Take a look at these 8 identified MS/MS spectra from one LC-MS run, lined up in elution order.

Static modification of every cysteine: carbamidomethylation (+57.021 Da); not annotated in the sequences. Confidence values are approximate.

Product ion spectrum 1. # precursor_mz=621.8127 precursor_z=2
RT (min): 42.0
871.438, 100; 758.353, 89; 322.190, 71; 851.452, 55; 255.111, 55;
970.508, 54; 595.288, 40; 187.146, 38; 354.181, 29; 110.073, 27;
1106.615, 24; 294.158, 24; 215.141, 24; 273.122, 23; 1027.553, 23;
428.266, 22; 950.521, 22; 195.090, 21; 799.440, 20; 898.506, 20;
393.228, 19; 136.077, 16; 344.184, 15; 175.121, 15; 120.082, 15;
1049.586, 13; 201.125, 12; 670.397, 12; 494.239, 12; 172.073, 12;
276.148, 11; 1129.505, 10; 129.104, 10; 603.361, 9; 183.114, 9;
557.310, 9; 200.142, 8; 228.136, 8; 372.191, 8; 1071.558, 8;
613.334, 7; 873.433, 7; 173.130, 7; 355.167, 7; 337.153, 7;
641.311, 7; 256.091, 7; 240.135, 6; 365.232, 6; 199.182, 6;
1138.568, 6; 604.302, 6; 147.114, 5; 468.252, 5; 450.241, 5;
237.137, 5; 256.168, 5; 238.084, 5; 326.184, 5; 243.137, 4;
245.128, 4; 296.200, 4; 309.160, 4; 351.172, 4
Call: NGTVLYTGDFR
ID confidence: 99%
Alternative assignments: nothing close
Residues whose order the peaks leave open: N1-G2, G8-D9
Annotated peaks: 175.121 y1+, 322.190 y2+, 494.239 y4+, 595.288 y5+, 758.353 y6+, 871.438 y7+, 970.508 y8+, 1071.558 y9+, 172.073 b2+, 273.122 b3+, 372.191 b4+, 255.111 b3-H2O+, 354.181 b4-H2O+, 355.167 b4-NH3+, 468.252 b5-NH3+, 245.128 a3+, 173.130 internal TV-CO, 183.114 internal TV-H2O, 201.125 internal TV, 120.082 F immonium, 136.077 Y immonium

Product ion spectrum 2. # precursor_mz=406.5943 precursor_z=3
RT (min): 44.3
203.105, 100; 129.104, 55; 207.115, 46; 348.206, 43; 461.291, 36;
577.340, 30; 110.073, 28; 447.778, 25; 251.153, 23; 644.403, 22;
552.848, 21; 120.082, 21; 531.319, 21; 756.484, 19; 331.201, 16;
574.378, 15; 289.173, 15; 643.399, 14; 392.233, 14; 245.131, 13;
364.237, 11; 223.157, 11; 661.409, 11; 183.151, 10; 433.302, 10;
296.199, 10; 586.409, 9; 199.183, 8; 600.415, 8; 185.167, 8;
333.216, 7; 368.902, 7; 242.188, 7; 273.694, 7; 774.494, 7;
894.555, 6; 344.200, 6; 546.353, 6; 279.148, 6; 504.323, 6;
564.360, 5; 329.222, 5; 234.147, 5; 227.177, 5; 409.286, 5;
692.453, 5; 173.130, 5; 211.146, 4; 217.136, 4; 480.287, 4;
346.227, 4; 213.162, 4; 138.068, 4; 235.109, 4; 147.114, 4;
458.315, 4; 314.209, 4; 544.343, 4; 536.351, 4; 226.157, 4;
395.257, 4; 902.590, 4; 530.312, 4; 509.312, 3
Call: IPLHIISIKPS
ID confidence: 99%
Alternative assignments: nothing close
Residues whose order the peaks leave open: P10-S11
Annotated peaks: 203.105 y2+, 331.201 y3+, 531.319 y5+, 644.403 y6+, 894.555 y8+, 447.778 y8++, 504.323 y9++, 552.848 y10++, 368.902 y10+++, 211.146 b2+, 461.291 b4+, 574.378 b5+, 774.494 b7+, 756.484 b7-H2O+, 183.151 a2+, 296.199 internal IIS-H2O, 314.209 internal IIS, 329.222 internal SIK, 348.206 internal PLH, 364.237 internal LHI, 661.409 internal PLHIIS, 110.073 H immonium

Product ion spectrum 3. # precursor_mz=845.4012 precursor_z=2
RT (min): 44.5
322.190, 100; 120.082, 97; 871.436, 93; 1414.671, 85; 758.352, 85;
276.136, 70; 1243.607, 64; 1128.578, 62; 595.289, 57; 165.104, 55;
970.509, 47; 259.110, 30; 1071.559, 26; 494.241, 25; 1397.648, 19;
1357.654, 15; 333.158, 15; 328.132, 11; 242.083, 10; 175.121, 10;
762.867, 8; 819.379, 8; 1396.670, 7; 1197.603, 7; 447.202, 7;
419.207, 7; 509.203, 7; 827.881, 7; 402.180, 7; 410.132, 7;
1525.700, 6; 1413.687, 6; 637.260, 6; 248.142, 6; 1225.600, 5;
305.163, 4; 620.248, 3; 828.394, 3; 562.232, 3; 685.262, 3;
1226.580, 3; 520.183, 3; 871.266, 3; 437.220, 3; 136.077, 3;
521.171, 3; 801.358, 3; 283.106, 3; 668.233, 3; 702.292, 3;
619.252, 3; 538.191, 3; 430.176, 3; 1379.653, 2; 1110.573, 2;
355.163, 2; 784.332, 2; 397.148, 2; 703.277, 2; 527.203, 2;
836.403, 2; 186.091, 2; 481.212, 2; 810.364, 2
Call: FQGNN(deam)GTVLYTGDFR
ID confidence: 99%
Alternative assignments: nothing close
Residues whose order the peaks leave open: F1-Q2
Annotated peaks: 175.121 y1+, 322.190 y2+, 437.220 y3+, 494.241 y4+, 595.289 y5+, 758.352 y6+, 871.436 y7+, 970.509 y8+, 1071.559 y9+, 1128.578 y10+, 1243.607 y11+, 1357.654 y12+, 1414.671 y13+, 276.136 b2+, 333.158 b3+, 447.202 b4+, 562.232 b5+, 619.252 b6+, 819.379 b8+, 419.207 y3-H2O+, 1110.573 y10-H2O+, 1225.600 y11-H2O+, 1226.580 y11-NH3+, 1396.670 y13-H2O+, 1397.648 y13-NH3+, 1525.700 y14-NH3+, 762.867 y14-H2O++, 259.110 b2-NH3+, 430.176 b4-NH3+, 702.292 b7-H2O+, 703.277 b7-NH3+, 801.358 b8-H2O+, 248.142 a2+, 305.163 a3+, 836.403 precursor-H2O++, 186.091 internal QG, 120.082 F immonium, 136.077 Y immonium

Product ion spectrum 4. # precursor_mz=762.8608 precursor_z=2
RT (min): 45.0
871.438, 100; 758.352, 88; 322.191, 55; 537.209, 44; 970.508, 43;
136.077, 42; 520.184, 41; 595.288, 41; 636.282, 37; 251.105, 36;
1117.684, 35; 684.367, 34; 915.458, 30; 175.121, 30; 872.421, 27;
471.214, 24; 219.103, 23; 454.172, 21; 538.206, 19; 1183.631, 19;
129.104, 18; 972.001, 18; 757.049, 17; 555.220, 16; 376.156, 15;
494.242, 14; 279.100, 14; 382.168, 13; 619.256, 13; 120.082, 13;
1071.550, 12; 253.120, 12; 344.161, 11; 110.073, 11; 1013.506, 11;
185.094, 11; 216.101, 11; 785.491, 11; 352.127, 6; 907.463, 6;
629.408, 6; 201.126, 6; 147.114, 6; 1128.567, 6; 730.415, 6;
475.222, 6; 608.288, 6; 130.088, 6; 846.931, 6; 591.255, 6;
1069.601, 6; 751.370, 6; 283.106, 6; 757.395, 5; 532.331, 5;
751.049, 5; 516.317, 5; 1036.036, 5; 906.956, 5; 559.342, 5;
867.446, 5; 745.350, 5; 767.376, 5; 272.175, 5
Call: (pyro)-QGNNGTVLYTGDFR
ID confidence: 99%
Alternative assignments: nothing close
Residues whose order the peaks leave open: Q1-N3, G11-D12
Annotated peaks: 175.121 y1+, 322.191 y2+, 494.242 y4+, 595.288 y5+, 758.352 y6+, 871.438 y7+, 970.508 y8+, 1071.550 y9+, 1128.567 y10+, 283.106 b3+, 454.172 b5+, 555.220 b6+, 767.376 b8+, 537.209 b6-H2O+, 636.282 b7-H2O+, 201.126 internal TV, 120.082 F immonium, 136.077 Y immonium

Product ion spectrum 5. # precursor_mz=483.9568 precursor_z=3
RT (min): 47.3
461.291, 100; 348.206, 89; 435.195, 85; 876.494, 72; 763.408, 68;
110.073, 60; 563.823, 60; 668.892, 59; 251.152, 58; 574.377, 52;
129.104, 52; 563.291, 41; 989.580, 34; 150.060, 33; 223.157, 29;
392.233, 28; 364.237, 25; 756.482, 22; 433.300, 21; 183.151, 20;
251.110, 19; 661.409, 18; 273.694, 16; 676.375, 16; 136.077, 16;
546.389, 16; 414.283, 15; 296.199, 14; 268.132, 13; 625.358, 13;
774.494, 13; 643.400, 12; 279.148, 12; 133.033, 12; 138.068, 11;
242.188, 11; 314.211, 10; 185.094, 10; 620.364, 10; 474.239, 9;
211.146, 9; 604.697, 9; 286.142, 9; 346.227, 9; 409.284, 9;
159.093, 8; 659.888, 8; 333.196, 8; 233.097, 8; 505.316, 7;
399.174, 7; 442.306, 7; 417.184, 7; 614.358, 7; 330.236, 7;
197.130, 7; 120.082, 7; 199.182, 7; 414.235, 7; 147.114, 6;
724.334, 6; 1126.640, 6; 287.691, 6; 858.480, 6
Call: IPLHIISIKPSTM
ID confidence: 99%
Alternative assignments: nothing close
Residues whose order the peaks leave open: P10-S11
Annotated peaks: 150.060 y1+, 251.110 y2+, 435.195 y4+, 563.291 y5+, 676.375 y6+, 763.408 y7+, 876.494 y8+, 989.580 y9+, 1126.640 y10+, 563.823 y10++, 620.364 y11++, 668.892 y12++, 211.146 b2+, 461.291 b4+, 574.377 b5+, 287.691 b5++, 774.494 b7+, 233.097 y2-H2O+, 417.184 y4-H2O+, 858.480 y8-H2O+, 659.888 y12-H2O++, 756.482 b7-H2O+, 183.151 a2+, 185.094 internal PS, 223.157 internal LH-CO, 242.188 internal IK, 251.152 internal LH, 268.132 internal PST-H2O, 286.142 internal PST, 296.199 internal IIS-H2O, 314.211 internal IIS, 348.206 internal PLH, 364.237 internal LHI, 414.235 internal KPST, 442.306 internal ISIK, 661.409 internal PLHIIS, 110.073 H immonium

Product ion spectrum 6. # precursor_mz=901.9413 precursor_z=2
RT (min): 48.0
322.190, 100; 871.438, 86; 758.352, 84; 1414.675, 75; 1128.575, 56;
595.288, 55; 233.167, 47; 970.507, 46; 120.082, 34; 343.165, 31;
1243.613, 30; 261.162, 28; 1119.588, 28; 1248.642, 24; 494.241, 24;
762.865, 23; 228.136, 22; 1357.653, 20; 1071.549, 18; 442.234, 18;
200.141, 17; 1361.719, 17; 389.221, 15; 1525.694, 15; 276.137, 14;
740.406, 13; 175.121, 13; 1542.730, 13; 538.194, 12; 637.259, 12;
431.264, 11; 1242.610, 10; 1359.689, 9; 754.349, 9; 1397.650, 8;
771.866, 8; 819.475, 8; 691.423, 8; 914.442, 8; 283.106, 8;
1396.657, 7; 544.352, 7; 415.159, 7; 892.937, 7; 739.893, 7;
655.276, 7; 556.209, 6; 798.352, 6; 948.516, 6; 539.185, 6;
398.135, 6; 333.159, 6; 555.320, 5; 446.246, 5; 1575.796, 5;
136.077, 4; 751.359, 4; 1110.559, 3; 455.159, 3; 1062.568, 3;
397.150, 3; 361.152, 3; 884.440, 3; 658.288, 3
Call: LFQGNN(deam)GTVLYTGDFR
ID confidence: 95%
Alternative assignments: nothing close
Residues whose order the peaks leave open: L1-F2, G13-D14
Annotated peaks: 175.121 y1+, 322.190 y2+, 494.241 y4+, 595.288 y5+, 758.352 y6+, 871.438 y7+, 970.507 y8+, 1071.549 y9+, 1128.575 y10+, 1243.613 y11+, 1357.653 y12+, 1414.675 y13+, 1542.730 y14+, 771.866 y14++, 261.162 b2+, 389.221 b3+, 446.246 b4+, 1110.559 y10-H2O+, 1396.657 y13-H2O+, 1397.650 y13-NH3+, 1525.694 y14-NH3+, 762.865 y14-H2O++, 658.288 b6-NH3+, 914.442 b9-H2O+, 233.167 a2+, 892.937 precursor-H2O++, 276.137 internal FQ, 333.159 internal FQG, 415.159 internal QGNN(deam), 120.082 F immonium, 136.077 Y immonium

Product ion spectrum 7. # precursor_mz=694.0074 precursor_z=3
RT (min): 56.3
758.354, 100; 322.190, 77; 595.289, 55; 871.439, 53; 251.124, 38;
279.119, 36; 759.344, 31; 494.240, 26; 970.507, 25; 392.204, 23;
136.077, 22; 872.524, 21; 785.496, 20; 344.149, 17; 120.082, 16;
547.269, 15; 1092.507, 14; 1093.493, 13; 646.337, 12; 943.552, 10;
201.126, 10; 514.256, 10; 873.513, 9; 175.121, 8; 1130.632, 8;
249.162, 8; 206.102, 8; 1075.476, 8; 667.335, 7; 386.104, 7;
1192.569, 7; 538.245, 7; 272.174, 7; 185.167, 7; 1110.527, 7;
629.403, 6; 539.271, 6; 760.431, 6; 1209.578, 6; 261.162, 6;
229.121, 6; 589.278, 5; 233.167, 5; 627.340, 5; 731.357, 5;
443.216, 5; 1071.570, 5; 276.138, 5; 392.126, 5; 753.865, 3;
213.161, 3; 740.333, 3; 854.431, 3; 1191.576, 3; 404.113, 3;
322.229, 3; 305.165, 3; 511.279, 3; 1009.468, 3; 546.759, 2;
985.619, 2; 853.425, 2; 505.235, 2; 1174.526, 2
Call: MFLFQGNNGTVLYTGDFR
ID confidence: 99%
Alternative assignments: nothing close
Residues whose order the peaks leave open: M1-F2, G6-G9, G15-D16
Annotated peaks: 175.121 y1+, 322.190 y2+, 494.240 y4+, 595.289 y5+, 758.354 y6+, 871.439 y7+, 970.507 y8+, 279.119 b2+, 392.204 b3+, 539.271 b4+, 667.335 b5+, 1009.468 b9+, 1209.578 b11+, 305.165 y2-NH3+, 853.425 y7-H2O+, 1092.507 b10-H2O+, 1093.493 b10-NH3+, 1191.576 b11-H2O+, 251.124 a2+, 511.279 a4+, 185.167 internal VL-CO, 201.126 internal TV, 213.161 internal VL, 233.167 internal FL-CO, 261.162 internal FL, 276.138 internal FQ, 120.082 F immonium, 136.077 Y immonium

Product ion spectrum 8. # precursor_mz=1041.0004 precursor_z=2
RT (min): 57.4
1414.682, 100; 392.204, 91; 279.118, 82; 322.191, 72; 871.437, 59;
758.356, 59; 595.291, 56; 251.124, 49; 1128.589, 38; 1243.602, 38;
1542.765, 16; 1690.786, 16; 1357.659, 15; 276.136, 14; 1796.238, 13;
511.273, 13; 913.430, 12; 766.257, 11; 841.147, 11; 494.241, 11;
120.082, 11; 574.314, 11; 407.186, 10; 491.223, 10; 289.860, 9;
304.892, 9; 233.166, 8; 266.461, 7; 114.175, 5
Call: MFLFQGNN(deam)GTVLYTGDFR
ID confidence: 99%
Alternative assignments: nothing close
Residues whose order the peaks leave open: M1-F2, G9-V11, G15-D16, F17-R18
Annotated peaks: 322.191 y2+, 494.241 y4+, 595.291 y5+, 758.356 y6+, 871.437 y7+, 1128.589 y10+, 1243.602 y11+, 1357.659 y12+, 1414.682 y13+, 1542.765 y14+, 279.118 b2+, 392.204 b3+, 251.124 a2+, 276.136 internal FQ, 120.082 F immonium

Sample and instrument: The sample was obtained from Homo sapiens. These are HCD spectra.